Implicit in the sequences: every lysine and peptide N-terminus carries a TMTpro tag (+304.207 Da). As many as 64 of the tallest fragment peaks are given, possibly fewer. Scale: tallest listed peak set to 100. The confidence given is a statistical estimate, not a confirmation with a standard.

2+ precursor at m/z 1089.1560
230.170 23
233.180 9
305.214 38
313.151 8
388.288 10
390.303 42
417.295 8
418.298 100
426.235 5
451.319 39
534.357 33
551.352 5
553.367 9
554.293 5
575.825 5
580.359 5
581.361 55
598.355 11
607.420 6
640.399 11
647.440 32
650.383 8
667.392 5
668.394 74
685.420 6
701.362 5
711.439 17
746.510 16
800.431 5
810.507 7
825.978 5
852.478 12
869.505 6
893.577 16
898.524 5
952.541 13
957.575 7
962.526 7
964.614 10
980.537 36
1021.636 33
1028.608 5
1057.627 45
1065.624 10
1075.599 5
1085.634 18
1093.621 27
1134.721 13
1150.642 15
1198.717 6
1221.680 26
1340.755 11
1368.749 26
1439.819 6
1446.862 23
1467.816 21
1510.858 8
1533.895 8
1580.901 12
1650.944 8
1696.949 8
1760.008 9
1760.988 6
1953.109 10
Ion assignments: 418.30 -> b1; 668.39 -> y3-NH3; 581.36 -> y2-NH3; 390.30 -> a1; 451.32 -> y1; 305.21 -> whole tag; 1760.01 -> y13; 685.42 -> y3; 898.52 -> y5
Candidates, best first:
- IPPPVIMVQNVSFK [0.60]

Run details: Sample organism: Mus musculus. Digested with trypsin. The mass spectrometer used for acquisition was Orbitrap Fusion Lumos.